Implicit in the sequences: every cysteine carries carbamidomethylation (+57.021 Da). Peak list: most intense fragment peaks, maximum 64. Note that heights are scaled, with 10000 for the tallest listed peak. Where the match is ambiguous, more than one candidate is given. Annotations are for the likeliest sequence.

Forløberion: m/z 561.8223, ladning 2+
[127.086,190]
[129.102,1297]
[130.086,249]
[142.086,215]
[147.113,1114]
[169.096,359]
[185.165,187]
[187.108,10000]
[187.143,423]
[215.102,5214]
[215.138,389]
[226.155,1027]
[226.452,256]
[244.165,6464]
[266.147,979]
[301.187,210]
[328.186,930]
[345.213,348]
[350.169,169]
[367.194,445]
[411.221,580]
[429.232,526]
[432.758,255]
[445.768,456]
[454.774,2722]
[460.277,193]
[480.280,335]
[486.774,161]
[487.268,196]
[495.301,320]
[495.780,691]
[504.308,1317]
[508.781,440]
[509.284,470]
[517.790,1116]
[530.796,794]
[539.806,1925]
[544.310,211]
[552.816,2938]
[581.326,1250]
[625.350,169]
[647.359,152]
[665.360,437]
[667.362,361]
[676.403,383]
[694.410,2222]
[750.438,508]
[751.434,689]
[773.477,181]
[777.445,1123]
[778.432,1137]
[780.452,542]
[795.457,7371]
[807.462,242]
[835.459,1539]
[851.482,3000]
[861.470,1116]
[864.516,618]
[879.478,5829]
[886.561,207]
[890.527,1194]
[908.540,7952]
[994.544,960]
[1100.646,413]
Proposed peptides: unknown
Neutral mass: 1121.630 Da

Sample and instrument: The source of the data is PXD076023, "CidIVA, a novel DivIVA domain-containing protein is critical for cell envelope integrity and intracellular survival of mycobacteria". Conditions of this sample: organism: Mycobacterium smegmatis; material: cell lysate immunoprecipitate; treatment: anti-FLAG pull-down; time: 12 h growth. The protease here was trypsin. Peptides were fragmented with HCD and the spectra were recorded on orbitrap.